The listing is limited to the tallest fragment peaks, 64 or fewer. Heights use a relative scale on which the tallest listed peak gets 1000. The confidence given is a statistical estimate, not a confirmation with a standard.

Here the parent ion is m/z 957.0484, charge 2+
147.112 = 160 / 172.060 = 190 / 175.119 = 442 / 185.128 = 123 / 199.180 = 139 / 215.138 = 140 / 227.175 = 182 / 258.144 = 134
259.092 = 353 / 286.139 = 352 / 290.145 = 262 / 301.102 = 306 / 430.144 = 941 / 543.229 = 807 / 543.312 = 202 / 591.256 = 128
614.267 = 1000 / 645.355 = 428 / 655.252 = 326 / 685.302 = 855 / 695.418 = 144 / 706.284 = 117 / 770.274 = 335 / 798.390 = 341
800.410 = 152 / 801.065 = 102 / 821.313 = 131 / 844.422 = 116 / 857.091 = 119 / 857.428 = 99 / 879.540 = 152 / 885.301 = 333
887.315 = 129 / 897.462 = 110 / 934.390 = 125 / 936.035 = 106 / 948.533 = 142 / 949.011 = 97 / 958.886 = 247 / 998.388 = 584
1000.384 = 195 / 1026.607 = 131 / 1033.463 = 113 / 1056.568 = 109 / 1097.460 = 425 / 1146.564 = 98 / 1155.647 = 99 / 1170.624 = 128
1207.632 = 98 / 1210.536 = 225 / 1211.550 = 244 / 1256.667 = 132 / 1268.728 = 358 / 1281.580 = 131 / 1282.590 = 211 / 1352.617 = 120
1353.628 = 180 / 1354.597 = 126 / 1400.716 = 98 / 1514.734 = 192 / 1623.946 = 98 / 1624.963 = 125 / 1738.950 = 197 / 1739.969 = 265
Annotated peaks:
175.119 → y1
199.180 → a2
227.175 → b2
290.145 → y2
645.355 → y5
948.533 → p-NH3++
1256.667 → y10-NH3
1268.728 → b11
1623.946 → b14
1624.963 → b14 isotope
Match: IILTAQPFRLDLLEDR [0.90]
Elemental formula: C87H145N23O25; Bonds covered: 4 of 15; Order not shown by the fragments: L3-D11, L12-E14

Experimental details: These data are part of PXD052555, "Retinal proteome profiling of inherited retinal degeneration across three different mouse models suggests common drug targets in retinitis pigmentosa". The sample is from Mus musculus. Frozen retinas ground in liquid nitrogen, lysed in SDC buffer, reduced with TCEP, alkylated with chloroacetamide, digested with Lys-C and trypsin, desalted on C18; label-free DDA LC-MS/MS on Q Exactive, MaxQuant/MaxLFQ quantification. Sample conditions: material: retina; genotype: Pde6b rd10 homozygous; health: retinitis pigmentosa model; time: postnatal day 38; setting: dark rearing to postnatal day 28, then cyclic light rearing for 9 days; sex: male. Cleaved with trypsin. Setup: Q Exactive, HCD.